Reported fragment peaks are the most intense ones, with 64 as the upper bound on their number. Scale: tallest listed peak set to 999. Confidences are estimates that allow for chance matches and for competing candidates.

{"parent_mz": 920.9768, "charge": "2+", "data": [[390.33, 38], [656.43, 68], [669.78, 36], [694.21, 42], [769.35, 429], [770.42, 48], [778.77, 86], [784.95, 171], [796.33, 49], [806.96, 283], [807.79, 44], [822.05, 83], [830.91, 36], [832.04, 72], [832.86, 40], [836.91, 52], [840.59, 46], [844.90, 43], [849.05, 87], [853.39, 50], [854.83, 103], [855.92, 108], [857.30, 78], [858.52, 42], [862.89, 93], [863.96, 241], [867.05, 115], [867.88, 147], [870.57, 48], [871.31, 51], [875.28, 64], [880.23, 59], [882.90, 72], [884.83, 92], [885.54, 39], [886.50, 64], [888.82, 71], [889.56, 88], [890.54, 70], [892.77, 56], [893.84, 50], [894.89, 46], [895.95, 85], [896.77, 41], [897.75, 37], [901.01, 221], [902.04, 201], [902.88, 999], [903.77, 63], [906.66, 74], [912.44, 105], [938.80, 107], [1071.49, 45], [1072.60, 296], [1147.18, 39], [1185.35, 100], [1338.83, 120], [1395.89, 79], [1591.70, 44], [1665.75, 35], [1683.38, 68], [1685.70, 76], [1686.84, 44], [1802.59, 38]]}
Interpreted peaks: 656.43: y6, 769.35: y7, 884.83: y8, 1338.83: y11, 390.33: b1, 1072.60: b6, 1395.89: b9, 770.42: y7 13C
First choice: (tmt)-C(cam)IYYQDLPLPSSR
Reliability: firm, 98%
Alternatives: none in contention
Bonds covered: 6 of 12; Order taken from the database: Y3-Q5, P8-L9, P10-R13

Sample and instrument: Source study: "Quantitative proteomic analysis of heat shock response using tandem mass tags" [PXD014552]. Biological source: Saccharomyces cerevisiae. Reduction (TCEP), alkylation (iodoacetamide), chloroform-methanol cleanup, trypsin digestion, Sep-Pak desalting, TMT 2-plex labelling, basic-pH C18 fractionation into super-fractions, nano-LC C18 on Orbitrap Fusion/Lumos with CID MS2 ion trap and SPS-HCD MS3 (multinotch). Conditions of this sample: run type: fraction series; method: TMT 2-plex, multinotch SPS-MS3, Orbitrap Fusion; fraction: super-fraction 6. The fragment scans are low resolution (about ±0.5 m/z).